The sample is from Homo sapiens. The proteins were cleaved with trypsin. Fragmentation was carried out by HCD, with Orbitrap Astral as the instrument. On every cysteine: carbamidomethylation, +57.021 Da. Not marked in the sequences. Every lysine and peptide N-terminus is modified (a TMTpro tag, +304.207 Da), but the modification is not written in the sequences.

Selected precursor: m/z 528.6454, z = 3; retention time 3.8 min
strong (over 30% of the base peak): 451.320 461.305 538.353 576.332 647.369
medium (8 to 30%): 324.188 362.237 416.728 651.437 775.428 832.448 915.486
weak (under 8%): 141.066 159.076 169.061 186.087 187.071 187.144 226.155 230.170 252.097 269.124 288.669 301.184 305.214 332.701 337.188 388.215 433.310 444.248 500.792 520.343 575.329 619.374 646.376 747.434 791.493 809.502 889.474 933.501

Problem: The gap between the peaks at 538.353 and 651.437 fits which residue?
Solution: The step is 113.084; leucine or isoleucine (L/I) has residue mass 113.084 and matches it.

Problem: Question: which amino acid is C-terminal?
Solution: K = lysine.

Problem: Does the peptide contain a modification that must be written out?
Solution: No reportable modification.

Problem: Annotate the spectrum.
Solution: int. GT-18 = 141.066, int. GT = 159.076, int. QG = 186.087, int. DA = 187.071, tag ion = 305.214, b1 = 362.237, a2 = 433.310, y1 = 451.320, b2 = 461.305, y2-18 = 520.343, y2 = 538.353, b3 = 576.332, a4 = 619.374, b4 = 647.369, y3 = 651.437, a5 = 747.434, b5 = 775.428, y5-18 = 791.493, y5 = 809.502, b6 = 832.448, b7-18 = 915.486, b7 = 933.501

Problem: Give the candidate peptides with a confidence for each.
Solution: {"GVDAQGTLSK": 0.99}

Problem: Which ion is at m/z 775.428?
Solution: m/z 775.428, ion b5, the first 5 residues (GVDAQ), charge 1+.